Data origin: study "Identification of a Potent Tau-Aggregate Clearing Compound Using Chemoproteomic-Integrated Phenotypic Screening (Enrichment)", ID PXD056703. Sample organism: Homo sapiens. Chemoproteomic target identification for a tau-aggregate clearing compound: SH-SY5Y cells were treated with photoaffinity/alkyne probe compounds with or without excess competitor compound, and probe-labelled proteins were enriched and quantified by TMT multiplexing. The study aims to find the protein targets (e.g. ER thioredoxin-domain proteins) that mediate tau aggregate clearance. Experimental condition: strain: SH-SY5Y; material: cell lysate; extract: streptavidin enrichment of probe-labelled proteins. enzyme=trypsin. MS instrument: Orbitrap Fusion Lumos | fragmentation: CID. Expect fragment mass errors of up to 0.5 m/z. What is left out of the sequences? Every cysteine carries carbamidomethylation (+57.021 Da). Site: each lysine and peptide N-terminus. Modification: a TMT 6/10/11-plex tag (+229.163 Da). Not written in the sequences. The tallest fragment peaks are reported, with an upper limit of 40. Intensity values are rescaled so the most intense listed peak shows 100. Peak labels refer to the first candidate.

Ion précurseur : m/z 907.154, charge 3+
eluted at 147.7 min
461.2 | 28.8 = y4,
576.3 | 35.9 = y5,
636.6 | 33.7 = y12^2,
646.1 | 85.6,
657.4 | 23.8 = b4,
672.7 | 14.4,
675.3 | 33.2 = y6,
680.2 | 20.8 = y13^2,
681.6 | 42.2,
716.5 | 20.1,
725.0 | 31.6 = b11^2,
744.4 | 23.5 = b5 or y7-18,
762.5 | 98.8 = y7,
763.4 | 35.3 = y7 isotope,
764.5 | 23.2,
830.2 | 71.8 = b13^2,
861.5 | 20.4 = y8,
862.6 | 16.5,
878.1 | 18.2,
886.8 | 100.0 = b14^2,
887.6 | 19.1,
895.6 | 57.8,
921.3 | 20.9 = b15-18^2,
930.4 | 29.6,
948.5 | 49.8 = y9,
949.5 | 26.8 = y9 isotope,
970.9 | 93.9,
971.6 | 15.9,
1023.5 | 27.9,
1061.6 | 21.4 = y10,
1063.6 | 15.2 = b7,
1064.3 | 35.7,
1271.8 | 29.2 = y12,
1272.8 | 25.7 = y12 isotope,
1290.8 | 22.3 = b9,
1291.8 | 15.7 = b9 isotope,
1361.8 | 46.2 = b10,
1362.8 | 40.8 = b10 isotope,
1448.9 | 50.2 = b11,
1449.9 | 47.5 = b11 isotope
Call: LNVTSTW(+31.99)NLASPLLSVSVDGTQR (prob. 85%); or another sequence or form (prob. 15%)
Modifications: dioxidation on W7
Formula: C115[13C]4H196N31[15N]O40
Calculated mass: 2718.4391 Da
Share of listed intensity explained: 66%
Bonds covered: 12 of 22
Source protein: Propionyl-CoA carboxylase alpha chain, mitochondrial (PCCA, P05165)
Residues: 590-612
Protein's organism: Homo sapiens
Neutral mass: 2718.440 Da
Residues the ladder does not order: L1-T4, S5-W7, N8-L9, P12-L13, G20-R23